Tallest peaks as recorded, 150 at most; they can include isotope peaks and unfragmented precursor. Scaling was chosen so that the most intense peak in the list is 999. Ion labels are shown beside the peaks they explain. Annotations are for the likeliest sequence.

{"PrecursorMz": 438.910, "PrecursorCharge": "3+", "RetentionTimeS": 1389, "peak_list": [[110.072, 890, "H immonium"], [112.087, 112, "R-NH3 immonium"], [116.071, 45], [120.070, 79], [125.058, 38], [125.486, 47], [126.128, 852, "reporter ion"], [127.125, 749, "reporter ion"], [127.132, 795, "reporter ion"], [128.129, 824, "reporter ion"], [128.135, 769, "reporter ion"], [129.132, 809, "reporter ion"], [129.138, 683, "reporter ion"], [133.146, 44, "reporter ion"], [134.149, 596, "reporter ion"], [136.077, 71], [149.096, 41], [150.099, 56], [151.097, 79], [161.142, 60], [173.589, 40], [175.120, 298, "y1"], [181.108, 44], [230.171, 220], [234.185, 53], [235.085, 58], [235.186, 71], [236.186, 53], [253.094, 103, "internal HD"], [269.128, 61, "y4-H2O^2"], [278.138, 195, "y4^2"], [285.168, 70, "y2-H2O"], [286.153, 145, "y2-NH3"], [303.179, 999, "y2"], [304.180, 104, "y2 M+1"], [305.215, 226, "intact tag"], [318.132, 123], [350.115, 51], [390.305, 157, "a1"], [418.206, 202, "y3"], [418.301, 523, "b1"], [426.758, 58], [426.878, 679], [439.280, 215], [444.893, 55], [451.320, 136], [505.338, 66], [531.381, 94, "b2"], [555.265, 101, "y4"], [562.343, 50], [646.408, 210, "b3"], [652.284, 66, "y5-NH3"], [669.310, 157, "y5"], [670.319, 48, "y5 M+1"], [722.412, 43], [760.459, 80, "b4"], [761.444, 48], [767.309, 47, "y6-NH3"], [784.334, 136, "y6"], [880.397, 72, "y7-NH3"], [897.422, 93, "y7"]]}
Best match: (tmtpro)-LLDNHDQR (prob. 0.99)
Modifications: a TMTpro tag on the N-terminus | Chemical formula: C49[13C]7H92N16[15N]2O18 | Calculated mass: 1313.7013 Da | Explained intensity: 81% | Cleavages seen: 7 of 7 | Protein's organism: Mus musculus | Observed mass: 1313.708 Da

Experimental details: The sample was taken from Mus musculus. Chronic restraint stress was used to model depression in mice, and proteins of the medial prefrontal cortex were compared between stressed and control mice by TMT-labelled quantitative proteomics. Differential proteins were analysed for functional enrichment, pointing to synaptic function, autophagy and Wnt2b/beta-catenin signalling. Experimental condition: material: medial prefrontal cortex. The proteins were cleaved with trypsin. MS/MS acquired on Orbitrap Fusion Lumos.